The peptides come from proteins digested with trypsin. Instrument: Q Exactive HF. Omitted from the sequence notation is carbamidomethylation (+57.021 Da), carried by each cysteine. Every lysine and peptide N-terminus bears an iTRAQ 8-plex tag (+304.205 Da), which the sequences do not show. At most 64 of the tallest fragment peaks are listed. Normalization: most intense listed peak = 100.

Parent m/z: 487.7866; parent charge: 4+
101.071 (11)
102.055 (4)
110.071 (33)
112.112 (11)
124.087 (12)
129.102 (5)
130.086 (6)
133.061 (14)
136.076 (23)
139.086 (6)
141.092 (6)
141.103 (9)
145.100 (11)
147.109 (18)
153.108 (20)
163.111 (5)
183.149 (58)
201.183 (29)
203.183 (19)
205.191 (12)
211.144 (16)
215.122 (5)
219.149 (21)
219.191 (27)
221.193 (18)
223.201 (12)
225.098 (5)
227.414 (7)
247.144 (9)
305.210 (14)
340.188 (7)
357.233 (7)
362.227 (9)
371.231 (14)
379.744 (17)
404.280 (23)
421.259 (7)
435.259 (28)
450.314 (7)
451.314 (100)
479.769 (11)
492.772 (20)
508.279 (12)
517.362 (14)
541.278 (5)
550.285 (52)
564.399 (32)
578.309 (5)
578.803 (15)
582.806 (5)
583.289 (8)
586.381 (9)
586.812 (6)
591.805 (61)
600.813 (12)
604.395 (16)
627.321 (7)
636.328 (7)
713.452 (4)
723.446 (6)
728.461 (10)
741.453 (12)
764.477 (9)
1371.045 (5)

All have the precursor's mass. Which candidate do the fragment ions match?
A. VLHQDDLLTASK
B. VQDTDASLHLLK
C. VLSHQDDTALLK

Which one? C, VLSHQDDTALLK. b and y ions matched in the spectrum: 3 for A, 4 for B and 12 for C.

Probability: 0.99
Assignments:
451.314 y1+ +K
564.399 y2+ +L
404.280 b1+ +V
517.362 b2+ +L
604.395 b3+ +S
741.453 b4+ +H
371.231 b4++
435.259 b5++ +Q
492.772 b6++ +D
550.285 b7++ +D
600.813 b8++ +T
636.328 b9++ +A
586.381 b3-H2O+
723.446 b4-H2O+
362.227 b4-H2O++
541.278 b7-H2O++
591.805 b8-H2O++
627.321 b9-H2O++
225.098 internal SH
101.071 immonium Q
110.071 immonium H
305.210 intact tag